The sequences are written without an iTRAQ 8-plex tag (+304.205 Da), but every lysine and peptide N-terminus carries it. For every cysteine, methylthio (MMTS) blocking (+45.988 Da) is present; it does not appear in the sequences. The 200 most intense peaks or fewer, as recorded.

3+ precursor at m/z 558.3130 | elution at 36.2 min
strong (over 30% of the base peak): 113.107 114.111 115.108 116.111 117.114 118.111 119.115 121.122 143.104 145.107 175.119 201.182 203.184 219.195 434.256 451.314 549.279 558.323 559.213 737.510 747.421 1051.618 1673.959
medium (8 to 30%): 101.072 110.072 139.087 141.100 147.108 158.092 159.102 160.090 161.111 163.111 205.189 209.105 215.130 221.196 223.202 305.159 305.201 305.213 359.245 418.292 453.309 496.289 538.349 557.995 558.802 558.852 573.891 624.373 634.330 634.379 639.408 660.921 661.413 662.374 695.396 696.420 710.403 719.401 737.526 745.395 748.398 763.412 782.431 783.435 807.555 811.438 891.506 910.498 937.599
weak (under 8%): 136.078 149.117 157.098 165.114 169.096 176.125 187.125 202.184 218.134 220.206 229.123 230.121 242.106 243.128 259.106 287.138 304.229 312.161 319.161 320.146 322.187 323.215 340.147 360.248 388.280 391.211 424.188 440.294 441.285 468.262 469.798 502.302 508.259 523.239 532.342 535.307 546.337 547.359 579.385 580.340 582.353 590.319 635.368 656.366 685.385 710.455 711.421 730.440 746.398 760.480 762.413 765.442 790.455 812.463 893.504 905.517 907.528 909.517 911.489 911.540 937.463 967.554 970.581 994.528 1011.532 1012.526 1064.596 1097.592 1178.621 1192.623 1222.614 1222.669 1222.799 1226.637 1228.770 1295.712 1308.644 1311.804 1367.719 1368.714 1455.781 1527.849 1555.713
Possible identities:
1) EDTIVDGTSK	0.95
PTMs: only the fixed ones
Bonds covered: 8 of 9
Protein's organism: Homo sapiens
Residues the ladder does not order: T3-I4
Annotated peaks:
113.107 → reporter
114.111 → reporter
115.108 → reporter
116.111 → reporter
117.114 → reporter
118.111 → reporter
119.115 → reporter
121.122 → reporter
305.213 → whole tag
434.256 → b1
451.314 → y1
538.349 → y2
549.279 → b2
639.408 → y3
696.420 → y4
745.395 → b4-H2O
746.398 → b4-H2O iso1
763.412 → b4
811.438 → y5
893.504 → y6-NH3
910.498 → y6
1222.614 → b9

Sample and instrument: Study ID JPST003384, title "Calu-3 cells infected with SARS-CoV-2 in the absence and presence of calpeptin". The sample derives from Homo sapiens. Recorded for this sample: strain: Calu-3; material: cells. Protein cleavage by trypsin. Acquired on TripleTOF 5600.